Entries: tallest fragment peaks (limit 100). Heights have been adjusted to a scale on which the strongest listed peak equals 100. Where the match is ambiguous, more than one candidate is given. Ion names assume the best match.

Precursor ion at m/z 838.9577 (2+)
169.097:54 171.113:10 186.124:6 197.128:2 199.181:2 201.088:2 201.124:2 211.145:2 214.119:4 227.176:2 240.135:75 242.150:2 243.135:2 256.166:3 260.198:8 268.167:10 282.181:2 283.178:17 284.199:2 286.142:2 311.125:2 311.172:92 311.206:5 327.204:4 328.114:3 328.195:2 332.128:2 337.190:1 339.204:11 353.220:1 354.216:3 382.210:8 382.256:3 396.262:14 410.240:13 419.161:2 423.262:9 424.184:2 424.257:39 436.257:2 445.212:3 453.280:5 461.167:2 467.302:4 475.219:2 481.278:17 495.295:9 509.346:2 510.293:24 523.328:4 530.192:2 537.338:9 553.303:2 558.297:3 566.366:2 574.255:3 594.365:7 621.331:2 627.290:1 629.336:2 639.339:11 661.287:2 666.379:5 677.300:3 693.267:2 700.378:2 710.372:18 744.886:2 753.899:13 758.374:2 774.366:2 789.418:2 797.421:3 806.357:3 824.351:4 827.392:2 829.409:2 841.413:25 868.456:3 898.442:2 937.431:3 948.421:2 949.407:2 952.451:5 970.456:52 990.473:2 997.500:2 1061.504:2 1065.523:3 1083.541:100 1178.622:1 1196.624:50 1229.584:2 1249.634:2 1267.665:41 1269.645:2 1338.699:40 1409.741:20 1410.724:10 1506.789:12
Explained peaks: 260.198 -> y2 +LK; 423.262 -> y3 +Y; 510.293 -> y4 +S; 639.339 -> y5 +E; 710.372 -> y6 +A; 841.413 -> y7 +M; 970.456 -> y8 +E; 1083.541 -> y9 +I; 1196.624 -> y10 +I; 1267.665 -> y11 +A; 1338.699 -> y12 +A; 1409.741 -> y13 +A; 1506.789 -> y14 +P; 753.899 -> y14^2; 789.418 -> y15^2 +A; 171.113 -> b2 +VA; 268.167 -> b3 +P; 339.204 -> b4 +A; 410.240 -> b5 +A; 481.278 -> b6 +A; 594.365 -> b7 +I; 621.331 -> y5-18; 952.451 -> y8-18; 1065.523 -> y9-18; 1178.622 -> y10-18; 311.206 -> a4; 453.280 -> a6; 566.366 -> a7; 169.097 -> int. AP; 199.181 -> int. II-28; 201.088 -> int. AE; 214.119 -> int. AAA; 227.176 -> int. II; 240.135 -> int. APA; 243.135 -> int. IE; 256.166 -> int. AAI; 311.172 -> int. APAA; 327.204 -> int. AAAI; 332.128 -> int. EMA; 419.161 -> int. MAES; 424.257 -> int. PAAAI; 445.212 -> int. IEMA; 537.338 -> int. PAAAII
First choice: VAPAAAIIEMAESYLK (firm)
Matched intensity: 82%
Observed mass: 1675.901 Da
Peptide ends: one end was not made by the enzyme

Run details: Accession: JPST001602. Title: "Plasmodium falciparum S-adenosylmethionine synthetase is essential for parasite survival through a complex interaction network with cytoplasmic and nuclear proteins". Sample details: organism: Plasmodium falciparum; strain: NF54; extract: streptavidin pull-down of biotinylated proteins; method: nanoLC-MS/MS Orbitrap Exploris 480 DDA positive mode. The peptides result from digestion with trypsin. Precursors were fragmented using HCD.